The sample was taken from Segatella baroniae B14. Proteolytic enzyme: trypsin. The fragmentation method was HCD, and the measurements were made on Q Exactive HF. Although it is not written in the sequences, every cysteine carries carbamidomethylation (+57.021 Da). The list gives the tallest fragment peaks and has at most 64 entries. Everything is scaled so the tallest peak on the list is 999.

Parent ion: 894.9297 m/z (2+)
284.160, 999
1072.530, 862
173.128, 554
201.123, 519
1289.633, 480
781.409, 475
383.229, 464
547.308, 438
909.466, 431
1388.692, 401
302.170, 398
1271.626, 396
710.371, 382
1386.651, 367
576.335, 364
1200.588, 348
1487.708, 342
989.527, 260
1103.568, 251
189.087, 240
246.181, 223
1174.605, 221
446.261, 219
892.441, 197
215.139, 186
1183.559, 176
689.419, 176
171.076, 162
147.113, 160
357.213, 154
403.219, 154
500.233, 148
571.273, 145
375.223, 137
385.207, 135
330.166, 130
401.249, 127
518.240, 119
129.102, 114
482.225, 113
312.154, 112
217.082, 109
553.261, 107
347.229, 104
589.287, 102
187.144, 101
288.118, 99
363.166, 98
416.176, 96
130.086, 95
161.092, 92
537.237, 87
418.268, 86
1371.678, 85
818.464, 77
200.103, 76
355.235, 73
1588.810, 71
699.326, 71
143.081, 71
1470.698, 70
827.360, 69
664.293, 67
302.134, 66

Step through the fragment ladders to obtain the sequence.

The neutral mass of the precursor (m/z 894.9297, 2+) is 1787.845 Da.

y ions read from the C-terminal end; the starting point is water plus a proton (19.018):
y1 147.113: +128.095 = K
y2 246.181: +99.068 = V
y3 375.223: +129.042 = E
y4 446.261: +71.038 = A
y5 547.308: +101.047 = T
y6 710.371: +163.063 = Y
y7 781.409: +71.038 = A
y8 909.466: +128.057 = Q
y9 1072.530: +163.064 = Y
y10 1200.588: +128.058 = Q
y11 1271.626: +71.038 = A
y12 1386.651: +115.025 = D
y13 1487.708: +101.057 = T
Last y ion to whole peptide (MH+): 301.14 = residues left unassigned

The b ladder begins at 1.007 (a proton) and is read from the N-terminus:
b2 189.087: +188.080 = a gap, perhaps G + M, or S + T
b3 302.170: +113.083 = L/I
b4 403.219: +101.049 = T
b5 518.240: +115.021 = D
b6 589.287: +71.047 = A

From these steps alone: (188.080 Da)LTDAQYQAYTAEVK. Mass does not tell L from I, so L stands for either.

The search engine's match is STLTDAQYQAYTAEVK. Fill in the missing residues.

188.080: ST, 188.080 by calculation
The whole peptide comes to 1787.858 Da, against 1787.845 measured.

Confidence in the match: 0.90
What each peak is: y1 (147.113); y2 (246.181); y3 (375.223); y4 (446.261); y5 (547.308); y6 (710.371); y7 (781.409); y8 (909.466); y9 (1072.530); y10 (1200.588); y11 (1271.626); y12 (1386.651); y13 (1487.708); b2 (189.087); b3 (302.170); b4 (403.219); b5 (518.240); b6 (589.287); y1-H2O (129.102); y1-NH3 (130.086); y3-H2O (357.213); y8-NH3 (892.441); y10-NH3 (1183.559); b2-H2O (171.076); b3-H2O (284.160); b4-H2O (385.207); b5-H2O (500.233); b6-H2O (571.273); b7-H2O (699.326); a2 (161.092); internal-TL-CO (187.144); internal-AQ (200.103); internal-TL (215.139); internal-TD (217.082); internal-TDA (288.118); internal-TAE (302.134); internal-LTD-H2O (312.154); internal-LTD (330.166); internal-AQY (363.166); internal-TDAQ (416.176)
Probably co-isolated: TVTVVDANGNEIGTASIK, 2+, precursor 894.97. Ions: b2 (201.123); y3 (347.229); y4 (418.268); y6 (576.335); y7 (689.419); y8 (818.464); y10 (989.527); y11 (1103.568); y12 (1174.605); y13 (1289.633); b14 (1371.678); y14 (1388.692); y16 (1588.810)